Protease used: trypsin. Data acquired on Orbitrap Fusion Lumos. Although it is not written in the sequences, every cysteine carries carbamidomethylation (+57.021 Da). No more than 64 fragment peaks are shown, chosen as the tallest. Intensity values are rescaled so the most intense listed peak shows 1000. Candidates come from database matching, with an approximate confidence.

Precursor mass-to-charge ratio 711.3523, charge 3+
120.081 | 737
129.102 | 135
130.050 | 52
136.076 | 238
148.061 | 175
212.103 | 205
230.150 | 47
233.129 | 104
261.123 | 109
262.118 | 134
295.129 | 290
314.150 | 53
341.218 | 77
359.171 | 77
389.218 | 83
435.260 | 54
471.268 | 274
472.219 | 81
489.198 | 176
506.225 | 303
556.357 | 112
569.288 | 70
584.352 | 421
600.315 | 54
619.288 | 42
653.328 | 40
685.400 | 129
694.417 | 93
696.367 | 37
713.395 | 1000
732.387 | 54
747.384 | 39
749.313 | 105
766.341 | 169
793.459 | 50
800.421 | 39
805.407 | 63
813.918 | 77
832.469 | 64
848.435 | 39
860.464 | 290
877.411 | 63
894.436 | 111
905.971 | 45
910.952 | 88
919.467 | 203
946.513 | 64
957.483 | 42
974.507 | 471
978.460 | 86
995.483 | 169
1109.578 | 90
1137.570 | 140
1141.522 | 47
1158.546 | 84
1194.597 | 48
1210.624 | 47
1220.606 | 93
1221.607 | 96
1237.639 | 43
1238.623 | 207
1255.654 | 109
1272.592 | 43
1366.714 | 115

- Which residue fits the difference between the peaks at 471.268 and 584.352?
  Taking the difference yields 113.084, in agreement with leucine or isoleucine (L/I), residue mass 113.084.

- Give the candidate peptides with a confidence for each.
    RVTNLEFNYTKPYPNFE 99%

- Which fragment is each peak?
  148.06 -> y1, 295.13 -> y2, 506.23 -> y4, 766.34 -> y6, 894.44 -> y7, 995.48 -> y8, 1158.55 -> y9, 1272.59 -> y10, 471.27 -> b4, 584.35 -> b5, 713.40 -> b6, 860.46 -> b7, 974.51 -> b8, 1137.57 -> b9, 569.29 -> b9^2, 1238.62 -> b10, 1366.71 -> b11, 732.39 -> b12^2, 813.92 -> b13^2, 919.47 -> b15^2, 130.05 -> y1-H2O, 489.20 -> y4-NH3, 749.31 -> y6-NH3, 877.41 -> y7-NH3, 978.46 -> y8-NH3, 1141.52 -> y9-NH3, 120.08 -> b2-NH3^2, 696.37 -> b6-NH3, 957.48 -> b8-NH3, 1220.61 -> b10-H2O, 805.41 -> b13-NH3^2, 910.95 -> b15-NH3^2, 556.36 -> a5, 685.40 -> a6, 832.47 -> a7, 946.51 -> a8, 1109.58 -> a9, 1210.62 -> a10, 212.10 -> internal PN, 230.15 -> internal TK, 233.13 -> internal PY-CO, 261.12 -> internal PY, 262.12 -> internal FN, 359.17 -> internal PNF, 389.22 -> internal KPY, 472.22 -> internal PYPN, 619.29 -> internal PYPNF, 136.08 -> imm(Y), 1221.61 -> b10-H2O iso1

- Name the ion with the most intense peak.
  m/z 713.395 is assigned as b6, that is, the first 6 residues (RVTNLE), charge 1+.